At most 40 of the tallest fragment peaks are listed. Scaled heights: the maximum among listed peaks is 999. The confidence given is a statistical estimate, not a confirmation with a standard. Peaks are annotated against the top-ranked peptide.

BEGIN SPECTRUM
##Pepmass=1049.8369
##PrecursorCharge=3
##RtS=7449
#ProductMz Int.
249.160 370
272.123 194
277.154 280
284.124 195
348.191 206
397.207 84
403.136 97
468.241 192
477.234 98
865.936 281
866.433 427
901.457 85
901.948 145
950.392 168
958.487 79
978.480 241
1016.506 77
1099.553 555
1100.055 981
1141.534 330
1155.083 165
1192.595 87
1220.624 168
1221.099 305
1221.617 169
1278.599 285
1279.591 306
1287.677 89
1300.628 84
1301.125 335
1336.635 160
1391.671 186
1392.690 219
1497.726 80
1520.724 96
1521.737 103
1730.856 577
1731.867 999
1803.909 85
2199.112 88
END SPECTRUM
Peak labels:
978.480 y8
1141.534 y9
1278.599 y10
1391.671 y11
1520.724 y12
1730.856 y14
865.936 y14^2
901.457 y15^2
1099.553 y19^2
1220.624 y22^2
1300.628 y23^2
277.154 b2
348.191 b3
477.234 b4
950.392 b9
1155.083 y20-NH3^2
249.160 a2
272.123 int AEA
284.124 int PAD
397.207 int PADL
403.136 int C(+57.02)GGQ
468.241 int PADLA
866.433 y14^2 iso1
1100.055 y19^2 iso1
1521.737 y12 iso1
1731.867 y14 iso1
Suggested sequence: LYAEAC(+57.02)GGQPADLAPLELHYAEFAAWQR (prob. 90%)
Modifications: carbamidomethylation on C6 | Theoretical neutral mass: 3146.4920 Da | Error: -1.0 ppm | Bonds covered: 13 of 27 | Protein: PvdL (pvdL, Q9I157) | Residues the ladder does not order: L1-Y2, G7-Q9, P10-L13, P15-L16, A21-R28

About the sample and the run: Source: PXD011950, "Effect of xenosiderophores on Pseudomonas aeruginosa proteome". The biological material was derived from Pseudomonas aeruginosa PAO1. Sample conditions: strain: PAO1; material: cell lysate; medium: iron-starvation medium. Enzyme: trypsin. Tandem mass spectra were obtained on Q Exactive.